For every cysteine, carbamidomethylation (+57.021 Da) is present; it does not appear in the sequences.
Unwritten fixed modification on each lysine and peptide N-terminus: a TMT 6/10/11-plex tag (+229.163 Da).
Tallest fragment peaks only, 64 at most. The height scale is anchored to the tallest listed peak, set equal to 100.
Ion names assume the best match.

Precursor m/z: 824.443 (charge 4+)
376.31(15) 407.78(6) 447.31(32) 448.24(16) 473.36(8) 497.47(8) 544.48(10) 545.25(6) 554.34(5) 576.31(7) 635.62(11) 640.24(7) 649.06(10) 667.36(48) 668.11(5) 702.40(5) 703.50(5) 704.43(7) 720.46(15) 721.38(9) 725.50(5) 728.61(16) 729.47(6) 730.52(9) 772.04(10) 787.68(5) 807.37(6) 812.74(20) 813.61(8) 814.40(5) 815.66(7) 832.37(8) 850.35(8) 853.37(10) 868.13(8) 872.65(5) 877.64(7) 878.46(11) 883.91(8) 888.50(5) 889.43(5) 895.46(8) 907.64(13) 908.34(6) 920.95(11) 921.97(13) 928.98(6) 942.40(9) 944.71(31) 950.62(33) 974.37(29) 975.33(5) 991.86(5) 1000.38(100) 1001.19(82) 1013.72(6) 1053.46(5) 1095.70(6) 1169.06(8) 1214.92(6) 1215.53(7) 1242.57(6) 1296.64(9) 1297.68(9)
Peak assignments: 376.31 y1 +K | 447.31 y2 +A | 576.31 y3 +E | 720.46 y5 +GS | 1296.64 y11 | 649.06 y11^2 | 920.95 y14^2 +SVK | 1013.72 y15^2 +W | 730.52 y16^3 +Y | 635.62 b9^2 | 728.61 b10^2 +W | 772.04 b11^2 +S | 1000.38 b13^2 +VK | 1214.92 b18^2 | 702.40 y5-H2O | 868.13 y13-H2O^2 | 888.50 b6-H2O | 878.46 a6 | 1297.68 y11 13C
Call: SPYTLDSLYWSVKPASSSFGSEAK
Estimated confidence: very likely
Molecular formula: C143[13C]12H235N30[15N]3O45
Theoretical neutral mass: 3293.7428 Da
Explained intensity: 36%
Bond coverage: 10 of 23
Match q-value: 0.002
Precursor neutral mass: 3293.743 Da

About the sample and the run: The sample was obtained from Homo sapiens. Sample conditions: fraction: 5. Peptides were generated by digestion with trypsin. Fragmentation by CID; spectra measured on Orbitrap Fusion Lumos. The fragment scans are low resolution (about ±0.5 m/z).